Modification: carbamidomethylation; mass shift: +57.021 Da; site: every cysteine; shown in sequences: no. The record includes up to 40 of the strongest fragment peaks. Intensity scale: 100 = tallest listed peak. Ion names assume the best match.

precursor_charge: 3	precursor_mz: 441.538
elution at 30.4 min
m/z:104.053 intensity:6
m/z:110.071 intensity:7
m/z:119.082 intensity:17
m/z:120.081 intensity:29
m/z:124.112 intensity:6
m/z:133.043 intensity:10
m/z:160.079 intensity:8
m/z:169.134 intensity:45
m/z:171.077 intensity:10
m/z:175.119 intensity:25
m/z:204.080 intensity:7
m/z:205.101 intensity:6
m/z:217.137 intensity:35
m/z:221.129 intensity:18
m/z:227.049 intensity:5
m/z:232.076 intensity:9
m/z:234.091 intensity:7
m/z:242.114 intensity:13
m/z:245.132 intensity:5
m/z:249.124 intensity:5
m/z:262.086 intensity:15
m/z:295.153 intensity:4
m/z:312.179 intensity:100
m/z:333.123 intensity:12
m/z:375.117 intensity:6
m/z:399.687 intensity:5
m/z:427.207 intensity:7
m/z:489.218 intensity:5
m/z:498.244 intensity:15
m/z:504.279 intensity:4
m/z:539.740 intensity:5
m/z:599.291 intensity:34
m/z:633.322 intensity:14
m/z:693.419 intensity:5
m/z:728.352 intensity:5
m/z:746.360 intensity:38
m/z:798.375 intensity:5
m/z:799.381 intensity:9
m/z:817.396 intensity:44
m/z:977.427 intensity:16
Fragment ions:
  104.053 imm. M
  110.071 imm. H
  120.081 imm. F
  133.043 imm. C(cam)
  175.119 y1+
  204.080 int(CA-CO)
  205.101 y3-H2O++
  217.137 a2+
  221.129 int(FT-CO)
  232.076 int(CA)
  234.091 int(TC-CO)
  245.132 b2+
  249.124 int(FT)
  262.086 int(TC)
  295.153 y2-NH3+
  312.179 y2+
  333.123 int(TCA)
  427.207 y3+
  489.218 y8++
  498.244 y4+
  539.740 y9++
  599.291 y5+
  728.352 y6-H2O+
  746.360 y6+
  799.381 y7-H2O+
  817.396 y7+
  977.427 y8+
Proposed peptide: IMTCAFTADHR, probability 99%
Mods: only the fixed ones; Elemental formula: C55H87N17O17S2; Explained intensity: 77%; Source protein: Dihydrolipoamide acetyltransferase component of pyruvate dehydrogenase complex (TGME49_319920, A0A125YJJ9); Measured neutral mass: 1321.592 Da; Residues whose order the peaks leave open: I1-M2

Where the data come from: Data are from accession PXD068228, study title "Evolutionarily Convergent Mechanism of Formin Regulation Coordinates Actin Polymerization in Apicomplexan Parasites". Derived from Toxoplasma gondii ME49. The sample: strain: ME49; extract: in-gel tryptic digest. Digest: trypsin. Instrument: Orbitrap Eclipse.